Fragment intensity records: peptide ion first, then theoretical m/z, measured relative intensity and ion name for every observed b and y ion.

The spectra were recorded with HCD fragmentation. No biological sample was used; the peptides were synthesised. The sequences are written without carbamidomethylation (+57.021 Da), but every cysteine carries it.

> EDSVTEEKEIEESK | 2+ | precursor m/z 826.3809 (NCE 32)
147.1128 : 27 y1; 234.1448 : 90 y2
245.0768 : 29 b2; 332.1089 : 55 b3
363.1874 : 23 y3; 431.1772 : 11 b4
492.2300 : 36 y4; 524.2275 : 1 b9(2+)
532.2249 : 7 b5; 560.7720 : 3 y9(2+)
605.3141 : 29 y5; 611.2959 : 52 y10(2+)
645.2908 : 2 b11(2+); 660.8301 : 17 y11(2+)
661.2675 : 3 b6; 704.3461 : 62 y12(2+)
734.3567 : 33 y6; 761.8596 : 17 y13(2+)
790.3101 : 5 b7; 862.4517 : 34 y7
918.4051 : 4 b8; 991.4942 : 43 y8
1047.4476 : 17 b9; 1120.5369 : 43 y9
1160.5317 : 12 b10; 1221.5845 : 100 y10
1289.5743 : 9 b11; 1320.6530 : 8 y11
1407.6849 : 8 y12; 1418.6169 : 8 b12
1505.6489 : 3 b13

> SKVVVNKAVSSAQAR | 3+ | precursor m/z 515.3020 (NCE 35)
175.1190 : 14 y1; 216.1343 : 63 b2
246.1561 : 4 y2; 310.1616 : 1 y6(2+)
315.2027 : 32 b3; 374.2146 : 8 y3
413.7609 : 5 b8(2+); 414.2711 : 13 b4
445.2518 : 19 y4; 459.2618 : 17 y9(2+)
463.2951 : 1 b9(2+); 513.3395 : 7 b5
516.2833 : 23 y10(2+); 532.2838 : 30 y5
565.8174 : 24 y11(2+); 615.3517 : 35 y12(2+)
619.3158 : 100 y6; 627.3824 : 3 b6
664.8859 : 40 y13(2+); 718.3842 : 73 y7
755.4774 : 3 b7; 789.4213 : 76 y8
826.5145 : 4 b8; 917.5163 : 13 y9
1031.5592 : 19 y10; 1130.6277 : 7 y11

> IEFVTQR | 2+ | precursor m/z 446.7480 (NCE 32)
175.1190 : 15 y1; 243.1339 : 27 b2
303.1775 : 4 y2; 390.2024 : 2 b3
404.2252 : 24 y3; 503.2936 : 21 y4
650.3621 : 100 y5; 779.4046 : 42 y6

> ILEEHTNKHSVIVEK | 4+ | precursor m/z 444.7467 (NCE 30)
147.1128 : 51 y1; 227.1754 : 17 b2
276.1554 : 26 y2; 375.2238 : 23 y3
406.2372 : 40 y7(2+); 431.2421 : 12 y11(3+)
470.2847 : 2 y8(2+); 474.2563 : 11 y12(3+)
488.3079 : 23 y4; 517.2705 : 33 y13(3+)
527.3062 : 5 y9(2+); 543.9580 : 1 b14(3+)
554.9651 : 100 y14(3+); 577.8300 : 19 y10(2+)
587.3763 : 14 y5; 622.3195 : 4 b5
644.8359 : 20 b11(2+); 646.3595 : 22 y11(2+)
674.4083 : 43 y6; 701.3779 : 4 b12(2+)
710.8808 : 22 y12(2+); 775.4021 : 17 y13(2+)
811.4672 : 14 y7; 1053.6051 : 1 y9

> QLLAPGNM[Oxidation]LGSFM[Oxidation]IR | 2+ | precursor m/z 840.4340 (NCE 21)
175.1190 : 2 y1; 242.1499 : 14 b2
288.2030 : 1 y2; 355.2340 : 26 b3
426.2711 : 46 b4; 435.2384 : 2 y3
582.3068 : 2 y4; 627.8021 : 100 y11(2+)
663.3207 : 30 y12(2+); 669.3389 : 2 y5
719.8627 : 12 y13(2+); 726.3604 : 8 y6
776.4047 : 1 y14(2+); 839.4444 : 4 y7
954.5077 : 2 b9; 986.4798 : 3 y8
1100.5227 : 1 y9; 1157.5442 : 3 y10
1254.5969 : 85 y11; 1325.6340 : 16 y12
1438.7181 : 5 y13

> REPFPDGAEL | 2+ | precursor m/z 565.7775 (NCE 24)
132.1019 : 32 y1; 261.1445 : 20 y2
286.1510 : 10 b2; 314.1661 : 2 b5(2+)
332.1816 : 2 y3; 371.6796 : 2 b6(2+)
383.2037 : 1 b3; 389.2031 : 2 y4
400.1903 : 20 b7(2+); 435.7089 : 54 b8(2+)
500.2302 : 52 b9(2+); 504.2300 : 1 y5
530.2722 : 74 b4; 601.2828 : 32 y6
627.3250 : 2 b5; 742.3519 : 17 b6
799.3734 : 30 b7; 870.4105 : 100 b8
999.4531 : 72 b9

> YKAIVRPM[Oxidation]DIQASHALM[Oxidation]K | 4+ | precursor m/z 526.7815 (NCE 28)
147.1128 : 6 y1; 292.1656 : 20 b2
308.1678 : 4 y5(2+); 351.6838 : 2 y6(2+)
363.2027 : 4 b3; 387.2024 : 2 y7(2+)
478.2694 : 6 y4; 507.7737 : 6 y9(2+)
543.6131 : 8 y14(3+); 566.6312 : 2 b15(3+)
581.3078 : 14 y15(3+); 602.3314 : 2 b10(2+)
604.3259 : 2 b16(3+); 604.9868 : 100 y16(3+)
615.3283 : 6 y5; 647.6851 : 10 y17(3+)
666.3607 : 2 b11(2+); 701.8792 : 2 b12(2+)
702.3604 : 6 y6; 773.3975 : 6 y7
814.9160 : 4 y14(2+); 901.4560 : 2 y8